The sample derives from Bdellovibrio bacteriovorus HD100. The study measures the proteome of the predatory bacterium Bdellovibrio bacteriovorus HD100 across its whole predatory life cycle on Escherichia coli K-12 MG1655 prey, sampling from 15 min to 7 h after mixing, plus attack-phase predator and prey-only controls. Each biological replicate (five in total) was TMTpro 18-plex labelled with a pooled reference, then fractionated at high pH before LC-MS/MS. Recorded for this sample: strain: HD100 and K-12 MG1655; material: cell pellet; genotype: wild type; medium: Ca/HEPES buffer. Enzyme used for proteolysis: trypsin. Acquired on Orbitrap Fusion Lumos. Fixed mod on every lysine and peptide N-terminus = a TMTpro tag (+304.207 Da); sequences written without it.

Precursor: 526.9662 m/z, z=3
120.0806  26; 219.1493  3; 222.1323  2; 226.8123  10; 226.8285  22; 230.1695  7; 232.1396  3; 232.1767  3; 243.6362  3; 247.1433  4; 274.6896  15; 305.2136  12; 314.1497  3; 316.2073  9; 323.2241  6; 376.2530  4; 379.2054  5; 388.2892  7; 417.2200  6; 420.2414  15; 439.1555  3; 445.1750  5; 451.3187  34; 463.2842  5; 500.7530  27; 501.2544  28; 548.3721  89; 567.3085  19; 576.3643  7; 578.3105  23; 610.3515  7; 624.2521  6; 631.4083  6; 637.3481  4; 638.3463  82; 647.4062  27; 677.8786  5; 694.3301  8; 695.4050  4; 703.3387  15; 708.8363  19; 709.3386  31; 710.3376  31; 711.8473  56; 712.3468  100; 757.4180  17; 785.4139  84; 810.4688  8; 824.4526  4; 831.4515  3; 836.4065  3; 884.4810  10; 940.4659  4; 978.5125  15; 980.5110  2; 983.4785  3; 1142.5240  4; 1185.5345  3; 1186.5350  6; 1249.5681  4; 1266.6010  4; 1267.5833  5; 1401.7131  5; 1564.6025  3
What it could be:
#1 DFAFVM(ox)PK [99%]
Precursor mass error: -0.3 ppm
Intensity explained: 42%
Bonds covered: 7 of 7
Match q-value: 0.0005
Taxon: Bdellovibrio bacteriovorus
Annotation:
y1: 451.3187
y2: 548.3721
y2++: 274.6896
y3: 695.4050
b1: 420.2414
b2: 567.3085
b3: 638.3463
b4: 785.4139
b5: 884.4810
y3-CH4SO: 631.4083
a3: 610.3515
a4: 757.4180
imm F: 120.0806
tag ion: 305.2136